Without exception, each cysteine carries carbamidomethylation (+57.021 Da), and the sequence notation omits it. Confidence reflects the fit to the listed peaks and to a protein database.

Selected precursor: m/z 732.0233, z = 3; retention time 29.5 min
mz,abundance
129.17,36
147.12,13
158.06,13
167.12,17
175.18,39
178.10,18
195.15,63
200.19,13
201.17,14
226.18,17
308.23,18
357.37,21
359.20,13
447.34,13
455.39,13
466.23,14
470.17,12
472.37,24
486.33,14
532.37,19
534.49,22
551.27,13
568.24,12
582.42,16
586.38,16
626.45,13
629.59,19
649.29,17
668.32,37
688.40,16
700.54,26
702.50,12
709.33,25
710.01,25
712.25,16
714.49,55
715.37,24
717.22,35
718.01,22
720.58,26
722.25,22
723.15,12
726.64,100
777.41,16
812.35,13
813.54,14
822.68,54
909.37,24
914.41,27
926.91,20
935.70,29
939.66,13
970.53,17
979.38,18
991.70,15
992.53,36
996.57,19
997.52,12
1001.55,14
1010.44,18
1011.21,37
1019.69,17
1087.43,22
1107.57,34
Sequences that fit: no confident match
Precursor neutral mass: 2193.048 Da

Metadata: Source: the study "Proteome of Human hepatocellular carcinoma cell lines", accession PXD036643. The sample was sourced from Homo sapiens. Sample details: run type: fraction series; strain: HCCLM3; material: cultured cells; health: hepatocellular carcinoma; medium: DMEM with 10% fetal bovine serum; extract: whole-cell lysate tryptic peptides, high-pH reversed-phase fractionated; fraction: 4. Cleavage enzyme: trypsin. The fragmentation method was HCD, and the measurements were made on Q Exactive HF. Fragment masses are of low resolution, good to about 0.5 m/z.